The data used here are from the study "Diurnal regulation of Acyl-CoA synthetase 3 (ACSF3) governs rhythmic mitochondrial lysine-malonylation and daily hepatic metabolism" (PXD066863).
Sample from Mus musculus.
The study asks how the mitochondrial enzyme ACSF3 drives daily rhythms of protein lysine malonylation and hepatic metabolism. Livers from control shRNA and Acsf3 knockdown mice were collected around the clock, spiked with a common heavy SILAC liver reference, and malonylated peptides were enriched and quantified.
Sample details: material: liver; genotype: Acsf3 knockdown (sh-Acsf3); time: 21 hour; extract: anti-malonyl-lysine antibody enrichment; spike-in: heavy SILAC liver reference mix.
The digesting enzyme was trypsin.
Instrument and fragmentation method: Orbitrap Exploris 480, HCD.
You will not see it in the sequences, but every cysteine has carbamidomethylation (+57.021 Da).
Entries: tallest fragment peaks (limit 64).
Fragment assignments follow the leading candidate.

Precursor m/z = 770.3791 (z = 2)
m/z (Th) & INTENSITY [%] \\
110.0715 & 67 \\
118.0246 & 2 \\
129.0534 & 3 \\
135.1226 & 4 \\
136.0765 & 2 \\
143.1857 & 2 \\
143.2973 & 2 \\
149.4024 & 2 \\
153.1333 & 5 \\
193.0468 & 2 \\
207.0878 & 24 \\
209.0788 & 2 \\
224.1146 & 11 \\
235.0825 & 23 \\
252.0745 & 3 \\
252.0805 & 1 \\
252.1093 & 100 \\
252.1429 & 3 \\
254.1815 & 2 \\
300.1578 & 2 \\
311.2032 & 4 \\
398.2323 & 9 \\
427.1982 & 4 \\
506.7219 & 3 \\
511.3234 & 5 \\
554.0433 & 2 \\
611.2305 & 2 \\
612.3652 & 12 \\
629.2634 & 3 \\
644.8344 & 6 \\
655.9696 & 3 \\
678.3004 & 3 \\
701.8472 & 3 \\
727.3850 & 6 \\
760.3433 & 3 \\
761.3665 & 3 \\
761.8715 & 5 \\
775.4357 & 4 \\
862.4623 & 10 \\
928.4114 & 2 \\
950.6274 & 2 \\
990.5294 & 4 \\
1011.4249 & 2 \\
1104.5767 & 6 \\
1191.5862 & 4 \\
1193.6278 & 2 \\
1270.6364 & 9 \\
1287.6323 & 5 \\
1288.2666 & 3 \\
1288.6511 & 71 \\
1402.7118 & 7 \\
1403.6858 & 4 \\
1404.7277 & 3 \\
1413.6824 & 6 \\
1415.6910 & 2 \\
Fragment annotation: b2 at 252.11, y12 at 1288.65, immonium H at 110.07, b2-NH3 at 235.08, y6 at 612.37, a2 at 224.11, y8 at 862.46, y4 at 398.23, y12-H2O at 1270.64, y13 at 1402.71, y10 at 1104.58, y12(2+) at 644.83, precursor-NH3(2+) at 761.87, y5 at 511.32, y1 at 153.13, y7 at 775.44, y11 at 1191.59, y3 at 311.20, y9 at 990.53, int. PSNQ at 427.20, y1-H2O at 135.12, b6 at 678.30, y13(2+) at 701.85, precursor-H2O(2+) at 761.37, y2 at 254.18, b9-H2O at 1011.42, immonium Y at 136.08
Peptide: HNPSNQSYTLSGTK(+6) [0.99]
Modifications: a heavy SILAC label on K14
Monoisotopic mass: 1538.7421 Da
Share of listed intensity explained: 79%
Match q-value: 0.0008
Protein: Glutaryl-CoA dehydrogenase, mitochondrial (Gcdh, Q60759)
Location: 197-210
Protein's organism: Mus musculus
Measured neutral mass: 1538.744 Da